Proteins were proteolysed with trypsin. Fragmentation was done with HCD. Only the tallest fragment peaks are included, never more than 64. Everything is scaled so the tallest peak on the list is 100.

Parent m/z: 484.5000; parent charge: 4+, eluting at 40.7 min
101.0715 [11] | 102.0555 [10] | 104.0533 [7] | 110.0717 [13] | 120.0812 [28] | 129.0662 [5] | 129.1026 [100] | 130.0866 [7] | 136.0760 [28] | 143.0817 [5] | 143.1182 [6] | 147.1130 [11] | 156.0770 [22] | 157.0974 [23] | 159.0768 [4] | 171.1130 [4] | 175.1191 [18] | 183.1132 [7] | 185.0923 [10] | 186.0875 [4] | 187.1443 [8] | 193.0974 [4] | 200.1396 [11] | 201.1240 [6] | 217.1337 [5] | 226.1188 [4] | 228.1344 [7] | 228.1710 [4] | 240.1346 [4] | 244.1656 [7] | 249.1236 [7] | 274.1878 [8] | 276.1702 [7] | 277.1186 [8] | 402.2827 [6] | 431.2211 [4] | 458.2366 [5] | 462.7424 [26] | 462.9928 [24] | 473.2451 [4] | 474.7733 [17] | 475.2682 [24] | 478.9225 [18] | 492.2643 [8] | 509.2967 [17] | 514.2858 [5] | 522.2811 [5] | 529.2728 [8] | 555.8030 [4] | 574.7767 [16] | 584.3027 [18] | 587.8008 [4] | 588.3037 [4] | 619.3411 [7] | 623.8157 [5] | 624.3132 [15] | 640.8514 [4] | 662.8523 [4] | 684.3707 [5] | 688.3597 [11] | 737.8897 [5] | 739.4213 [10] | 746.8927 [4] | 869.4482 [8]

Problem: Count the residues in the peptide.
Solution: It has 17 residues.

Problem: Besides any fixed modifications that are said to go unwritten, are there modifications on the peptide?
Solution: Yes. Mods: carbamidomethylation on C11.

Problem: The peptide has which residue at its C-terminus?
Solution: The residue is arginine (R).

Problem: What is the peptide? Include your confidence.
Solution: SPFEVKVGTEC[Carbamidomethyl]GNQKVR (99%)

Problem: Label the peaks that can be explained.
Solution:
m/z 101.07: Imm-Q
m/z 102.06: Imm-E
m/z 120.08: Imm-F
m/z 157.10: a2+
m/z 175.12: y1+
m/z 185.09: b2+
m/z 274.19: y2+
m/z 402.28: y3+
m/z 431.22: y7++
m/z 462.74: y16++++
m/z 462.99: y16++++ M+1
m/z 492.26: y13+++
m/z 574.78: y10++
m/z 584.30: y15+++
m/z 624.31: y11++
m/z 688.36: b6+
m/z 737.89: y13++